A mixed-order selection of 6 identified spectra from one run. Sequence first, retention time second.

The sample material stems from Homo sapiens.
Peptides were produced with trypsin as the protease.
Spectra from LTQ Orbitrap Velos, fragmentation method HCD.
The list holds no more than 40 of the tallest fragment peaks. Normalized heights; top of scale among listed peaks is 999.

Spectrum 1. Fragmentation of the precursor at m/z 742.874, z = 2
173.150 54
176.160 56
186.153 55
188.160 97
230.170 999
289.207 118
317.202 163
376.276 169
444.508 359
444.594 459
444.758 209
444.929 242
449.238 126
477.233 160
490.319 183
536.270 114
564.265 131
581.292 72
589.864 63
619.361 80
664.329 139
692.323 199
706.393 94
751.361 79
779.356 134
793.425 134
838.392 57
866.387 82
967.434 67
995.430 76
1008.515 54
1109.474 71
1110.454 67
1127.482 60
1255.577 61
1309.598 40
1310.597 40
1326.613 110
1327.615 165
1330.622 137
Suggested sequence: (+229.16)-SC(+57.02)SQSSENK(+229.16), very high, 99%
Marked peaks: y1+ 376.276, y2+ 490.319, y3+ 619.361, y4+ 706.393, y5+ 793.425, y7+ 1008.515, b1+ 317.202, b2+ 477.233, b3+ 564.265, b4+ 692.323, b5+ 779.356, b6+ 866.387, b7+ 995.430, b8+ 1109.474, a1+ 289.207, a2+ 449.238, a3+ 536.270, a4+ 664.329, a5+ 751.361, a6+ 838.392, a7+ 967.434, tag ion 230.170
Eluted at 17.9 min

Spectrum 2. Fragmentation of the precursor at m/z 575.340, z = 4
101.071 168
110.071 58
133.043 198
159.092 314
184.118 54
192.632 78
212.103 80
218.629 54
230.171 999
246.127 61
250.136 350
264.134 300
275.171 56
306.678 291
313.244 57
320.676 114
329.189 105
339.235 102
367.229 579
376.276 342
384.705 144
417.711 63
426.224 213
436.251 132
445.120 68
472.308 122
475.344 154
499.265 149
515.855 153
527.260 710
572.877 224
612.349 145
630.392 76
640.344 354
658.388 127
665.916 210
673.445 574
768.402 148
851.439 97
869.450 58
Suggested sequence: (+229.16)-HC(+57.02)LQTVWNK(+229.16)PTVK(+229.16), very high, 99%
Marked peaks: y1+ 376.276, y2+ 475.344, y4+ 673.445, y5++ 515.855, y6++ 572.877, y7++ 665.916, b1+ 367.229, b1++ 184.118, b2+ 527.260, b2++ 264.134, b3+ 640.344, b3++ 320.676, b4+ 768.402, b4++ 384.705, b5+ 869.450, b5-H2O+ 851.439, b5-H2O++ 426.224, a1+ 339.235, a2+ 499.265, a3+ 612.349, internal-NK(+229.16) 472.308, internal-WNK(+229.16) 658.388, imm Q 101.071, imm H 110.071, imm C(cam) 133.043, imm W 159.092, tag ion 230.171
Eluted at 115.6 min

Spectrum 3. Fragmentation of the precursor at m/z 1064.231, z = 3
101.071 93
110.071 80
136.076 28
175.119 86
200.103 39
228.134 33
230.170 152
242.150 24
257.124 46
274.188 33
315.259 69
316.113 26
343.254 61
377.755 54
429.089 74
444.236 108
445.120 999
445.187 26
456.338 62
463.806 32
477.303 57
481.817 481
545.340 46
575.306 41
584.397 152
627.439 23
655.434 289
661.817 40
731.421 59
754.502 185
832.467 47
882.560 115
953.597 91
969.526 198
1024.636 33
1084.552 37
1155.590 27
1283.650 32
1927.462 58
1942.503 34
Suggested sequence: (+229.16)-ILQAVQAAEDAAGQALQQADHTWATVVR, very high, 99%
Marked peaks: y1+ 175.119, y2+ 274.188, y5+ 545.340, y6+ 731.421, y7+ 832.467, y8+ 969.526, y9+ 1084.552, y10+ 1155.590, y11+ 1283.650, b1+ 343.254, b2+ 456.338, b3+ 584.397, b4+ 655.434, b5+ 754.502, b6+ 882.560, b7+ 953.597, b8+ 1024.636, a1+ 315.259, a4+ 627.439, internal-QA 200.103, internal-VQ 228.134, internal-LQ 242.150, internal-QQ 257.124, internal-AED 316.113, imm Q 101.071, imm H 110.071, tag ion 230.170
Eluted at 304.2 min

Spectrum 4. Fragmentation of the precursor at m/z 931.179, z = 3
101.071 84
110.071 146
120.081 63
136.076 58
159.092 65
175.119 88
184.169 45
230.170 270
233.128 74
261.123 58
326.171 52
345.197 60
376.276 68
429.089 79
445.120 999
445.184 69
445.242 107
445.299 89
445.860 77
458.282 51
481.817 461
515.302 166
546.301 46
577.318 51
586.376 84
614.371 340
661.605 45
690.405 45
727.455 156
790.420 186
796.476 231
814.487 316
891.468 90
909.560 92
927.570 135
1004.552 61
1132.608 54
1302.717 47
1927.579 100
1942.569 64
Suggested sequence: (+229.16)-DIGVISLPYTSNGLQITPFGQSVR, very high, 99%
Marked peaks: y1+ 175.119, y5+ 546.301, y7+ 790.420, y8+ 891.468, y9+ 1004.552, y10+ 1132.608, y12+ 1302.717, b1+ 345.197, b2+ 458.282, b3+ 515.302, b4+ 614.371, b5+ 727.455, b6+ 814.487, b7+ 927.570, b6-H2O+ 796.476, b7-H2O+ 909.560, a4+ 586.376, internal-PY-CO 233.128, internal-PY 261.123, imm Q 101.071, imm F 120.081, imm Y 136.076, tag ion 230.170
Eluted at 228.3 min

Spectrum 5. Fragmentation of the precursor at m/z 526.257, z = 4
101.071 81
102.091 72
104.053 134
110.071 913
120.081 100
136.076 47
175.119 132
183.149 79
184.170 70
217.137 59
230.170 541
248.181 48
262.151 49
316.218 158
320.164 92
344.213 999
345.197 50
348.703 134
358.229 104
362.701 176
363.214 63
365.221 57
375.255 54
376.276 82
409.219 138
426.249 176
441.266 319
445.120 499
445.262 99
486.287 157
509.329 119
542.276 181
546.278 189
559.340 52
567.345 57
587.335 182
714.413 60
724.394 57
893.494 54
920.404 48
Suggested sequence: (+229.16)-QQTHMLDVMQDHFSR, very high, 99%
Marked peaks: y1+ 175.119, y2+ 262.151, y3+ 409.219, y4+ 546.278, y7+ 920.404, b1+ 358.229, b2+ 486.287, b3+ 587.335, b4+ 724.394, b4++ 362.701, b7++ 542.276, a3+ 559.340, imm Q 101.071, imm M 104.053, imm H 110.071, imm F 120.081, tag ion 230.170
Eluted at 123.7 min

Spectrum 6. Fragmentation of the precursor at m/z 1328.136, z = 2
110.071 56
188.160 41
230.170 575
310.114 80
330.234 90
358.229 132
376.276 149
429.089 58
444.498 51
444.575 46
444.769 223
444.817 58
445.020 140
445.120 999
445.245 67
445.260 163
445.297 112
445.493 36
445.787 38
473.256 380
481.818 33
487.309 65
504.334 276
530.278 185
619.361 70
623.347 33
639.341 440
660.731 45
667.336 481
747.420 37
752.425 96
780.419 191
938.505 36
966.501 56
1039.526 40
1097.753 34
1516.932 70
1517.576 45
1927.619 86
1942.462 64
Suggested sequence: (+229.16)-QDGHLWC(+57.02)STTSNYEQDQK(+229.16), very high, 99%
Marked peaks: y1+ 376.276, y2+ 504.334, y3+ 619.361, y4+ 747.420, y6+ 1039.526, b1+ 358.229, b2+ 473.256, b3+ 530.278, b4+ 667.336, b5+ 780.419, b6+ 966.501, y2-NH3+ 487.309, a1+ 330.234, a2+ 445.260, a4+ 639.341, a5+ 752.425, a6+ 938.505, internal-DGH 310.114, imm H 110.071, tag ion 230.170
Eluted at 111.4 min